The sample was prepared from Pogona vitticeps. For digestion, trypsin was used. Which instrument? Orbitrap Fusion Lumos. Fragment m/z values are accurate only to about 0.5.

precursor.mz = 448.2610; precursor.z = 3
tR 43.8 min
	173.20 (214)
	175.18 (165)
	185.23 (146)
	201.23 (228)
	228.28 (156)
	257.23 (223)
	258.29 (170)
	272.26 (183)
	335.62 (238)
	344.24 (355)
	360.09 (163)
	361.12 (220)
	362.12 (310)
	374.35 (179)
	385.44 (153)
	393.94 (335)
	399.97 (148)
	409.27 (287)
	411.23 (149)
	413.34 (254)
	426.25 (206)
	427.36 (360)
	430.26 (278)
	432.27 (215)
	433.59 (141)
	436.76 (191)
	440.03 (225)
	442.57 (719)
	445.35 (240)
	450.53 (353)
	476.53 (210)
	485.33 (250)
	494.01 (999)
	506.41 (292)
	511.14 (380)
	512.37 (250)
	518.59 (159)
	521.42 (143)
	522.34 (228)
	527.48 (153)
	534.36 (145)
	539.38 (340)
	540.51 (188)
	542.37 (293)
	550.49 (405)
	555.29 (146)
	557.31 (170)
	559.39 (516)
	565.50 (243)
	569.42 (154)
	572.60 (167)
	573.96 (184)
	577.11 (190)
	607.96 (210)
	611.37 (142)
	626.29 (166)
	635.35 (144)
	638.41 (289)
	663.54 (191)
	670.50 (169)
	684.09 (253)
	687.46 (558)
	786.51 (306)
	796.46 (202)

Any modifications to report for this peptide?
No, nothing to report.

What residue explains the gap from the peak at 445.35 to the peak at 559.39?
Spacing 114.04 -> asparagine (N), residue mass 114.04.

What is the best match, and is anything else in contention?
QDLSLVKNAVQK (prob. 99%)

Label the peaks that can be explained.
- y9²⁺, 494.01
- parent-H2O³⁺, 442.57
- y6, 687.46
- y5, 559.39
- y10²⁺, 550.49
- y4-H2O, 427.36
- y6²⁺, 344.24
- y8²⁺, 450.53
- b5-H2O, 539.38
- y7²⁺, 393.94
- y7, 786.51
- y4, 445.35
- y11²⁺, 607.96
- b4-H2O, 426.25
- y3, 374.35
- b5, 557.31

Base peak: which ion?
Peak at m/z 494.01, assigned y9²⁺: the last 9 residues (SLVKNAVQK), charge 2+.

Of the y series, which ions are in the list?
y3, y4, y5, y6, y7, y8, y9, y10 and y11.

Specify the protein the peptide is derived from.
V-type proton ATPase subunit E 1 (ATP6V1E1, A0A6J0TB53), residues 139 to 150.